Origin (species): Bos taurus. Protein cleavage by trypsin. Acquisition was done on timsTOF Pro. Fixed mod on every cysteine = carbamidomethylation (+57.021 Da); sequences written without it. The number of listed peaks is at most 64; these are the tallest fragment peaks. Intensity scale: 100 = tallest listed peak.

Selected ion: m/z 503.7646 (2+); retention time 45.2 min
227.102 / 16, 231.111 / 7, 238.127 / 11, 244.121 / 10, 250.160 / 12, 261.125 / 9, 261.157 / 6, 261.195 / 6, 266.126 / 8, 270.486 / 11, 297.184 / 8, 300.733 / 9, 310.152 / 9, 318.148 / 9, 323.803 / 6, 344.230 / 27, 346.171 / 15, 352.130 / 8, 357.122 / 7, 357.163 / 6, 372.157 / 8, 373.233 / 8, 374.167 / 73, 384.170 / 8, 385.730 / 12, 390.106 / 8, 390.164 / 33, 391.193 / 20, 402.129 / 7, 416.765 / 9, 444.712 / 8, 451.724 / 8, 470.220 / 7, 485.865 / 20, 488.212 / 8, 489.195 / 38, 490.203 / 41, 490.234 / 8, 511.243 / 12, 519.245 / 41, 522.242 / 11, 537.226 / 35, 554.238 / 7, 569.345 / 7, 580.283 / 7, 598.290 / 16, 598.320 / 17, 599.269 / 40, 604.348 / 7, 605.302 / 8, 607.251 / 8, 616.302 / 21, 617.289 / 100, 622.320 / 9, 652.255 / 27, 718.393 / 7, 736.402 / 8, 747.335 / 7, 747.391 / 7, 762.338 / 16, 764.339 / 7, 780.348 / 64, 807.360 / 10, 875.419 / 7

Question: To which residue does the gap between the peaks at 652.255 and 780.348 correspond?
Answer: The gap amounts to 128.093; the matching residue is lysine (K) at residue mass 128.095.

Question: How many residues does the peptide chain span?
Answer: Peptide length = 8 residues.

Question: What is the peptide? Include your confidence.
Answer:
  ILKDEM(+15.99)NK (prob. 0.98)

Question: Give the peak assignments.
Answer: 261.157 is y2 +NK; 537.226 is y4 +EM(+15.99); 652.255 is y5 +D; 780.348 is y6 +K; 762.338 is y6-18; 875.419 is y7-18